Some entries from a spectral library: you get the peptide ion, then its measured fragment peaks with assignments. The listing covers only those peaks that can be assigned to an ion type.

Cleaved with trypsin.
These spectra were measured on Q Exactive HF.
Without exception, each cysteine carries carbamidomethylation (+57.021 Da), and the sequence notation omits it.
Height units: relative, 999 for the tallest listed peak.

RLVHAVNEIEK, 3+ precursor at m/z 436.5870
[102.056, 257] imm E
[110.072, 999] imm H
[112.088, 68] imm R-NH3
[129.103, 503] y1-H2O
[130.087, 349] y1-NH3
[143.118, 99] AV-CO internal
[147.113, 379] y1
[171.114, 49] AV internal
[209.104, 53] HA internal
[214.119, 65] VN internal
[215.140, 38] EI-CO internal
[216.099, 48] NE-CO internal
[226.082, 68] NE-H2O internal
[243.135, 42] EI internal
[244.093, 214] NE internal
[253.664, 905] b4++
[258.146, 209] y2-H2O
[270.194, 36] b2
[276.157, 156] y2
[285.158, 33] AVN internal
[289.182, 352] b5++
[338.717, 119] b6++
[341.267, 201] a3
[343.162, 93] VNE internal
[357.178, 77] NEI internal
[369.262, 499] b3
[389.242, 88] y3
[395.739, 365] b7++
[414.202, 52] AVNE internal
[451.751, 51] b8-NH3++
[460.260, 503] b8++
[478.324, 53] a4
[506.321, 285] b4
[549.366, 53] a5
[577.358, 152] b5
[632.328, 134] y5
[648.436, 40] a6
[676.428, 74] b6
[731.400, 85] y6
[790.471, 37] b7
[802.428, 74] y7
[891.519, 38] a8
[919.510, 105] b8
Probability: 99%

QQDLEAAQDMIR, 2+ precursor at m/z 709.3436
[101.072, 324] a1
[102.056, 104] imm E
[143.082, 191] AA internal
[175.119, 482] y1
[201.124, 249] DL-CO internal
[215.140, 85] LE-CO internal
[229.118, 110] DL internal
[239.114, 215] b2-H2O
[240.098, 515] b2-NH3
[243.135, 107] LE internal
[257.124, 138] b2
[288.205, 97] y2
[354.141, 297] b3-H2O
[355.125, 946] b3-NH3
[419.244, 308] y3
[467.228, 139] y8++
[468.204, 166] b4-NH3
[534.273, 188] y4
[662.326, 289] y5
[700.337, 893] prec-H2O++
[733.366, 533] y6
[804.404, 999] y7
[915.437, 131] y8-H2O
[933.448, 787] y8
[1046.530, 253] y9
[1161.556, 569] y10
Probability: 99%

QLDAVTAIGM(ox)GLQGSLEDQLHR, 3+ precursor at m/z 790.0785
[171.113, 147] AV internal
[173.092, 155] TA internal
[175.119, 505] y1
[201.124, 140] VT internal
[205.065, 206] GM(ox) internal
[214.156, 551] a2
[224.139, 117] b2-H2O
[225.124, 229] b2-NH3
[242.151, 249] b2
[262.086, 203] GM(ox)G internal
[299.173, 101] GLQ internal
[312.180, 332] y2
[339.168, 192] b3-H2O
[340.151, 564] b3-NH3
[357.178, 148] b3
[375.172, 103] IGM(ox)G internal
[410.204, 196] b4-H2O
[411.187, 350] b4-NH3
[425.264, 159] y3
[428.214, 134] b4
[509.273, 139] b5-H2O
[510.260, 117] b5-NH3
[553.322, 389] y4
[583.290, 141] y10-NH3++
[611.313, 107] b6-NH3
[668.349, 288] y5
[681.353, 167] b7-H2O
[746.884, 149] y14-CH4SO++
[778.878, 232] y14++
[794.445, 163] b8-H2O
[797.392, 317] y6
[835.427, 104] y15++
[835.923, 163] y15++ 13C
[851.468, 115] b9-H2O
[910.474, 271] y7
[921.471, 117] y17++
[997.515, 297] y8
[1054.531, 999] y9
[1164.574, 93] y10-H2O
[1165.570, 287] y10-NH3
[1182.589, 616] y10
[1295.677, 93] y11
[1296.670, 97] b13-H2O
[1352.701, 270] y12
[1492.750, 176] y14-CH4SO
[1556.757, 131] y14
[1557.768, 156] y14 13C
Probability: 99%